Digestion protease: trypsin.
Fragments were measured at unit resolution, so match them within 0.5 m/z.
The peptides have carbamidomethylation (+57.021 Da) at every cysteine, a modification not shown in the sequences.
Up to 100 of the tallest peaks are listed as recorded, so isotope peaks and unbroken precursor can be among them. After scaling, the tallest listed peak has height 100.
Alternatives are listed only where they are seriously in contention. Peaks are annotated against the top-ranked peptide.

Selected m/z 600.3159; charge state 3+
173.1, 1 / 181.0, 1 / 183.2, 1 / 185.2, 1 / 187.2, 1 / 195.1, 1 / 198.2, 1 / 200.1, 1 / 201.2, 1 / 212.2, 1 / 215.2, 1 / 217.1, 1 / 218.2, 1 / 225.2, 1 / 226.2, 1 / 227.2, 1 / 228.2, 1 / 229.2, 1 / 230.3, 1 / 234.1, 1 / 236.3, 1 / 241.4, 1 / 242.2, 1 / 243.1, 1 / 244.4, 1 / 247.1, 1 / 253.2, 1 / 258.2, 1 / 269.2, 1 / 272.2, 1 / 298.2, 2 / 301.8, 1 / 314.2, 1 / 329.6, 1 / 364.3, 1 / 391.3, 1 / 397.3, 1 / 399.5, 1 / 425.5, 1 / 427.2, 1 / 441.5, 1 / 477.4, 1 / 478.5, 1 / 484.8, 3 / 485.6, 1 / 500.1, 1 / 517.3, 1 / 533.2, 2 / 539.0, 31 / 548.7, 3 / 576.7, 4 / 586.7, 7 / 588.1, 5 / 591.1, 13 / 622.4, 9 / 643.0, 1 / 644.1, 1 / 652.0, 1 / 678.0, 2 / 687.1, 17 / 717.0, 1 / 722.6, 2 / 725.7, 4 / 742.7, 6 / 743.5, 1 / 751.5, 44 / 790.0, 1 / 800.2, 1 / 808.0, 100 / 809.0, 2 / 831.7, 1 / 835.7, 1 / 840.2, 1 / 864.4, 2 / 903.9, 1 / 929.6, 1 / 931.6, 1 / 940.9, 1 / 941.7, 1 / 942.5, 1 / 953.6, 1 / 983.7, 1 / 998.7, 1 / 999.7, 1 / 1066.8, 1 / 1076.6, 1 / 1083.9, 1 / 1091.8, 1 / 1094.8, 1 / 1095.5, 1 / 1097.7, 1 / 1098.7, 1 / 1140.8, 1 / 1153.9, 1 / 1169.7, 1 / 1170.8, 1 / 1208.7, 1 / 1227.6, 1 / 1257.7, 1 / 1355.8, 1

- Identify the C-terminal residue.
  That is lysine (K).

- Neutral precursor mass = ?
  Computed: 1797.926 Da. Method: (m/z − 1.00728) × 3.

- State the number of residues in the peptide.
  The peptide is 15 residues long.

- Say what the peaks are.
  y(13)(2+)	808.0
y(12)(2+)	751.5
y(13)(3+)	539.0
y(11)(2+)	687.1
y(10)(2+)	622.4
y(8)(2+)	484.8
y(9)(2+)	548.7

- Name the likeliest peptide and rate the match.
    ALLEEFQSNHIEQLK	high, 99%

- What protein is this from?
  Chorismate synthase (aroC, A6QH17), residues 361 to 375.

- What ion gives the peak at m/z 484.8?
  The ion y(8)(2+) gives the peak at m/z 484.8; it corresponds to the last 8 residues (SNHIEQLK), charge 2+.